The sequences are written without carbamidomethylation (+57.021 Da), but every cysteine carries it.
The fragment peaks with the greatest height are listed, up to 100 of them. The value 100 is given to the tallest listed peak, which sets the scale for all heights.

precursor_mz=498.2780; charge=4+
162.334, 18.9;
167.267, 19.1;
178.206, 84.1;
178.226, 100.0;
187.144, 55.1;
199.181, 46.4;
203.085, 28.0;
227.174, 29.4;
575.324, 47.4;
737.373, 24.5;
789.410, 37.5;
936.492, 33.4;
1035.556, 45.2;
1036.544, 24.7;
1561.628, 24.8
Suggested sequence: ILMAINGK(gg)VFDVTK(gg)GR
Estimated probability: 40%
Alternatives: none of these, probability 60%
Precursor neutral mass: 1989.083 Da
Peaks accounted for: 199.181 = a2, 227.174 = b2, 575.324 = y4, 789.410 = y6, 936.492 = y7, 1035.556 = y8

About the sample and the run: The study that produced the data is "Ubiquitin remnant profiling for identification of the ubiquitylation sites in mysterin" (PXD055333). The sample comes from Homo sapiens. Sample conditions: strain: HEK293T; material: cells; genotype: mysterin RING finger and RZ finger mutant (H4014N/H4509A) overexpression; extract: K-ε-GG ubiquitin remnant peptide enrichment. The protein sample was treated with trypsin for digestion. Peptides were fragmented with HCD and the spectra were recorded on Orbitrap Fusion Lumos.